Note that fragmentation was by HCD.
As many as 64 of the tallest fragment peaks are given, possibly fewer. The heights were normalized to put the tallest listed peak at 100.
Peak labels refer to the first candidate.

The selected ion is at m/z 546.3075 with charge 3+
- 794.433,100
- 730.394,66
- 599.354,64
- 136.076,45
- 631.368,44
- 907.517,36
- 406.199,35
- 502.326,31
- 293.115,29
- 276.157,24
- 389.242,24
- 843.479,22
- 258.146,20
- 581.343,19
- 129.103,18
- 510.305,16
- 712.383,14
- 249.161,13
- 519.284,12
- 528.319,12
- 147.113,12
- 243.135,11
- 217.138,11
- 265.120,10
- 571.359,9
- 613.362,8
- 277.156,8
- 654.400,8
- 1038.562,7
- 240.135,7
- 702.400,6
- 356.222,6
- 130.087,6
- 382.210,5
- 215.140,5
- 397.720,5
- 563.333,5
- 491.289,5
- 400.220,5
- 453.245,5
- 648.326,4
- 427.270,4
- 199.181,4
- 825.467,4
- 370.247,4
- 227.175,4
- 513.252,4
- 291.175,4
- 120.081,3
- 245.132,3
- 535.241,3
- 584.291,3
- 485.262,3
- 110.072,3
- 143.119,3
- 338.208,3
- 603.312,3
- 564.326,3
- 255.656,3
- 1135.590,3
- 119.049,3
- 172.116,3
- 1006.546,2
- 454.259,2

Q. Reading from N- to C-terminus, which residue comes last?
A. K, lysine.

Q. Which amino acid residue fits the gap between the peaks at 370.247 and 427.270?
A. Difference 57.023, in line with glycine (G) (residue mass 57.021).

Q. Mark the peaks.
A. 147.11 y1 | 276.16 y2 | 389.24 y3 | 502.33 y4 | 631.37 y5 | 794.43 y6 | 397.72 y6^2 | 907.52 y7 | 454.26 y7^2 | 1038.56 y8 | 370.25 b4 | 427.27 b5 | 528.32 b6 | 599.35 b7 | 730.39 b8 | 843.48 b9 | 1006.55 b10 | 1135.59 b11 | 129.10 y1-18 | 130.09 y1-17 | 258.15 y2-18 | 613.36 y5-18 | 240.14 b3-17 | 120.08 b3-18^2 | 510.31 b6-18 | 255.66 b6-18^2 | 581.34 b7-18 | 291.18 b7-18^2 | 712.38 b8-18 | 825.47 b9-18 | 571.36 a7 | 702.40 a8 | 199.18 int LI-28 | 215.14 int EL-28 | 217.14 int ML-28 | 227.18 int LI | 243.14 int EL | 245.13 int ML | 249.16 int LY-28 | 265.12 int YE-28 | 277.16 int LY | 293.12 int YE | 338.21 int ELI-18 | 356.22 int ELI | 406.20 int LYE | 485.26 int ELIE | 519.28 int LYEL | 136.08 imm Y

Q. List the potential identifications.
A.
#1 KAGLGTAMLYELIEK [99%]

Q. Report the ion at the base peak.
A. The identity of the m/z 794.433 peak is y6: the last 6 residues (YELIEK), charge 1+.

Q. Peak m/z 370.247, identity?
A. For m/z 370.247, the assignment is b4: the first 4 residues (KAGL), charge 1+.